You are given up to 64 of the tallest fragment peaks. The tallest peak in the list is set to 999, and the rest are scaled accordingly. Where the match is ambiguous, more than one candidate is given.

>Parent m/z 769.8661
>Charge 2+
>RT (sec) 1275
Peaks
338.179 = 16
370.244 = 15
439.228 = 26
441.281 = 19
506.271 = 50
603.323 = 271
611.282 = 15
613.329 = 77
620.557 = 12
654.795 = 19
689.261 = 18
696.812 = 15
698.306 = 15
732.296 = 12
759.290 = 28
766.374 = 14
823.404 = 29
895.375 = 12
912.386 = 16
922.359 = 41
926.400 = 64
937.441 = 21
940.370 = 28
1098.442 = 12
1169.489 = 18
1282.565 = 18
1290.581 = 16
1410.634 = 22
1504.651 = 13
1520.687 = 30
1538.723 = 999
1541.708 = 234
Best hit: KQLAGDPMSGDTYR
ID confidence: very high
Mods: none; Matched intensity: 62%; Bond coverage: 9 of 13; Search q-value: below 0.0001; Protein match: 30S ribosomal protein S1 (CCNA_03702, A0A0H3CCW5); Location: 444-457; Protein's organism: Caulobacter vibrioides; Residues the ladder does not order: G5-D6, P7-M8, G10-D11, Y13-R14
Peak annotations:
| m/z | ion |
|---|---|
| 338.179 | y2 |
| 439.228 | y3 |
| 611.282 | y5 |
| 698.306 | y6 |
| 926.400 | y8 |
| 1098.442 | y10 |
| 1169.489 | y11 |
| 1282.565 | y12 |
| 1410.634 | y13 |
| 370.244 | b3 |
| 441.281 | b4 |
| 613.329 | b6 |
| 696.812 | y13-H2O++ |
| 823.404 | b8-H2O |
| 1538.723 | precursor |

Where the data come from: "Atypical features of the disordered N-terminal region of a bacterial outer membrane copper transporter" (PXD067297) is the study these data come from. Material from Caulobacter vibrioides NA1000 was analysed. The proteins were cleaved with trypsin. The mass spectrometer was timsTOF Pro.